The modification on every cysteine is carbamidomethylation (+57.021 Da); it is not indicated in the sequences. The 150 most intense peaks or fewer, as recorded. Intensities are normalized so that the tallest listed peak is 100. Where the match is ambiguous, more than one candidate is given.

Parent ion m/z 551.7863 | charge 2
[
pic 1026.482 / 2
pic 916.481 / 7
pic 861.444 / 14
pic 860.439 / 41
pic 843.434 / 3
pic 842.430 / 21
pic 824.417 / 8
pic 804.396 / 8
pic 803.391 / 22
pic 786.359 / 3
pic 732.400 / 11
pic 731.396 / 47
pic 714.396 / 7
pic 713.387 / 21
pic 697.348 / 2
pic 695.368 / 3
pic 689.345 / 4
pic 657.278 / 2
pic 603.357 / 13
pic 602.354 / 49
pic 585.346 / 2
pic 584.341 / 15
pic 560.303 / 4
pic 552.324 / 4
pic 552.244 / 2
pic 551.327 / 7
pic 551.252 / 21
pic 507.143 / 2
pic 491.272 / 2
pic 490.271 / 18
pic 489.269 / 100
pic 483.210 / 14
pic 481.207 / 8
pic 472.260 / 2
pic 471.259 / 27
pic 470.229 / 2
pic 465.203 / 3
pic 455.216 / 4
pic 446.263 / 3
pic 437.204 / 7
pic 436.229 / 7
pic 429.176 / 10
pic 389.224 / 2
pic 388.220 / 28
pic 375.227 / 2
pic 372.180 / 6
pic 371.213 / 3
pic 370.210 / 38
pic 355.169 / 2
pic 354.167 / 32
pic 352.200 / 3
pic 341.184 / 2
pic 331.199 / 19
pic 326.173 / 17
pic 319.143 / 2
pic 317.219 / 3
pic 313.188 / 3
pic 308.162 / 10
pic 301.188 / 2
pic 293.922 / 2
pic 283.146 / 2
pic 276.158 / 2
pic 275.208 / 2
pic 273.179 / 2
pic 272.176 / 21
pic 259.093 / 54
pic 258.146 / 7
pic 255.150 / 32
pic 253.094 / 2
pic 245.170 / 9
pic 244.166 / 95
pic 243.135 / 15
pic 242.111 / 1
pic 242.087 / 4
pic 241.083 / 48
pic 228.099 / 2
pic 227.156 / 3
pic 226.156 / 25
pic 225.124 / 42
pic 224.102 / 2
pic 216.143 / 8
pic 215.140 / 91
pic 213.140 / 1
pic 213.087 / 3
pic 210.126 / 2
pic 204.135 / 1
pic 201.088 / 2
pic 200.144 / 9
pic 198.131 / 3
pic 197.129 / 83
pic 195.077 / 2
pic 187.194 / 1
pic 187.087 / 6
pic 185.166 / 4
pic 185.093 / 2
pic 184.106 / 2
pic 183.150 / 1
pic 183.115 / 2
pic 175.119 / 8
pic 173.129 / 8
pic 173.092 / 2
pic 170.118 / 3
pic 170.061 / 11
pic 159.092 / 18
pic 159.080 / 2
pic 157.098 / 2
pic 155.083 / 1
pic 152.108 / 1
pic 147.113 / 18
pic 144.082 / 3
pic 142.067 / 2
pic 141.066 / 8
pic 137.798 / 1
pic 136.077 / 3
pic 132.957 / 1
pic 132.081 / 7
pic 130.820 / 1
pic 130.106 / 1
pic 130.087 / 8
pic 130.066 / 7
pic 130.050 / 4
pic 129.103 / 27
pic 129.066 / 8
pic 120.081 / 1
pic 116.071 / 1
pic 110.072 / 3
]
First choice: ELEEITGSPK [near certain, 99%]
Modified residues: none
Theoretical neutral mass: 1101.5554 Da
Error: +2.4 ppm
Share of listed intensity explained: 67%
Bond coverage: 8 of 9
From protein: von Willebrand factor A domain-containing protein 2 (VWA2, Q5GFL6)
Protein's organism: Homo sapiens
Identified fragments: 147.11 (y1) | 244.17 (y2) | 331.20 (y3) | 388.22 (y4) | 489.27 (y5) | 602.35 (y6) | 731.40 (y7) | 860.44 (y8) | 243.14 (b2) | 372.18 (b3) | 129.10 (y1-H2O) | 130.09 (y1-NH3) | 226.16 (y2-H2O) | 313.19 (y3-H2O) | 370.21 (y4-H2O) | 471.26 (y5-H2O) | 584.34 (y6-H2O) | 713.39 (y7-H2O) | 842.43 (y8-H2O) | 225.12 (b2-H2O) | 354.17 (b3-H2O) | 483.21 (b4-H2O) | 697.35 (b6-H2O) | 215.14 (a2) | 157.10 (SP-CO internal) | 185.09 (SP internal) | 241.08 (EE-H2O internal) | 259.09 (EE internal) | 216.14 (a2 iso1) | 242.09 (EE-H2O internal iso1) | 245.17 (y2 iso1) | 355.17 (b3-H2O iso1) | 371.21 (y4-H2O iso1) | 389.22 (y4 iso1) | 472.26 (y5-H2O iso1) | 490.27 (y5 iso1) | 491.27 (y5 iso2) | 585.35 (y6-H2O iso1) | 603.36 (y6 iso1) | 714.40 (y7-H2O iso1) | 732.40 (y7 iso1) | 843.43 (y8-H2O iso1) | 861.44 (y8 iso1)

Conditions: In terms of species, the sample is from Homo sapiens. The technique used to fragment the peptides was HCD.